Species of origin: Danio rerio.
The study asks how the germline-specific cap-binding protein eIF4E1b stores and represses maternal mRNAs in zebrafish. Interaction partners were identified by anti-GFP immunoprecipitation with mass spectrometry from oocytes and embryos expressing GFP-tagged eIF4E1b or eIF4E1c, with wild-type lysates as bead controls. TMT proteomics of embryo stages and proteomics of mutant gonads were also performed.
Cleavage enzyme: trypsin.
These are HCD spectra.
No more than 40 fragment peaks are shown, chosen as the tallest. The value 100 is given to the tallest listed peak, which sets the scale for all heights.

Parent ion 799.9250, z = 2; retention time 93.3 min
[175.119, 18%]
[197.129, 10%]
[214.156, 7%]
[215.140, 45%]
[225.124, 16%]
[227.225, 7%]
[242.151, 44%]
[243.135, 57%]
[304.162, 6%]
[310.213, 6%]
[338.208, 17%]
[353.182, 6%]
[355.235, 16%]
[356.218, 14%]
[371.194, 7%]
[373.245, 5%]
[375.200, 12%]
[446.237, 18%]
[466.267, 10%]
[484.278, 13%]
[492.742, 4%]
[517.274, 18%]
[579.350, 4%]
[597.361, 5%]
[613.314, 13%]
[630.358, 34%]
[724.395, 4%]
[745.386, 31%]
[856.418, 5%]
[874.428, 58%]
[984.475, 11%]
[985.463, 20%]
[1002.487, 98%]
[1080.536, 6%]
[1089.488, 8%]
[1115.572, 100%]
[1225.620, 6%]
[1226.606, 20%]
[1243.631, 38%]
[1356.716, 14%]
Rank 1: ELLQLQEDLAAAER
Reliability: 0.99
Alternative assignments: none
PTMs: none; Error: +2.7 ppm; Share of listed intensity explained: 94%; Backbone bonds with an ion: 12 of 13; From protein: Myosin-11a isoform X1 (myh11a, A0A8M9QFE6); Residues: 1695-1708; Observed mass: 1597.835 Da; Peptide ends: one end was not made by the enzyme; Stretches of unproven order: E1-L2
Labelled peaks: y10 at 1115.572, y9 at 1002.487, y8 at 874.428, b2 at 243.135, a2 at 215.140, internal LQ at 242.151, y11 at 1243.631, y6 at 630.358, y7 at 745.386, y9-NH3 at 985.463, y11-NH3 at 1226.606, y5 at 517.274, y1 at 175.119, y4 at 446.237, b3-H2O at 338.208, b2-H2O at 225.124, internal LLQ at 355.235, b3 at 356.218, y12 at 1356.716, y11-H2O^2 at 613.314, b4 at 484.278, y3 at 375.200, y9-H2O at 984.475, b4-H2O at 466.267, internal LQE at 371.194, internal LQ-CO at 214.156, internal LQE-H2O at 353.182, y11-H2O at 1225.620, y2 at 304.162, y8-H2O at 856.418, b5 at 597.361, b5-H2O at 579.350, y9-H2O^2 at 492.742